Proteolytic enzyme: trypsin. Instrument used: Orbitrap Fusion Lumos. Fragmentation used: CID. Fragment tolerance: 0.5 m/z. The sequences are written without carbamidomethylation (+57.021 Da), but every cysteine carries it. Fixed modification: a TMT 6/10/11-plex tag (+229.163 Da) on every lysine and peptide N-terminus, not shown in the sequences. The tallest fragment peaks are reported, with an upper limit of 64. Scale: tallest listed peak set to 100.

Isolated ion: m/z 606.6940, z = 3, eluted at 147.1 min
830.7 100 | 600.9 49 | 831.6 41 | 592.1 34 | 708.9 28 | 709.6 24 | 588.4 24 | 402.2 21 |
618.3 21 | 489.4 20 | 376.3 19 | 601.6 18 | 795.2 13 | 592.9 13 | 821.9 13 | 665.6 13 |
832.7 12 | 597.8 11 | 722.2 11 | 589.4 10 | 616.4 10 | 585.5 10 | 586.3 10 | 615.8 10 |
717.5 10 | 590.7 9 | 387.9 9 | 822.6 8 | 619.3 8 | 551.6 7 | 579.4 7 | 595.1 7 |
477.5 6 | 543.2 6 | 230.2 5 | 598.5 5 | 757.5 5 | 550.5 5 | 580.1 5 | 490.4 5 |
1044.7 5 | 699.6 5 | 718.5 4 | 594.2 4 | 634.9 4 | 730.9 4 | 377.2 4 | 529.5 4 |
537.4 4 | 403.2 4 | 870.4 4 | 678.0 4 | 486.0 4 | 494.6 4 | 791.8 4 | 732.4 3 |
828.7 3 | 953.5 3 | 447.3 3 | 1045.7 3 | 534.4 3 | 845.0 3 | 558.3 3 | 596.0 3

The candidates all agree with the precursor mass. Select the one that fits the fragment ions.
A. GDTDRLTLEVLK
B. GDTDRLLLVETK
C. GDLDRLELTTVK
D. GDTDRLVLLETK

Final answer: A, GDTDRLTLEVLK. The counts of b and y ions that match are 16 for A, 9 for B, 5 for C and 11 for D.

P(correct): 99%
What each peak is: 376.3 = y1 | 377.2 = y1 13C | 387.9 = b5^2 | 402.2 = b2 | 403.2 = b2 13C | 489.4 = y2 | 490.4 = y2 13C | 551.6 = b8^2 | 588.4 = y3 | 589.4 = y3 13C | 592.1 = y8-H2O^2 | 615.8 = b9^2 | 618.3 = b4 | 619.3 = b4 13C | 665.6 = b10^2 | 699.6 = y4-H2O | 708.9 = y10^2 | 717.5 = y4 | 718.5 = y4 13C | 722.2 = b11^2 | 830.7 = y5 | 831.6 = y5 13C | 1044.7 = y7 | 1045.7 = y7 13C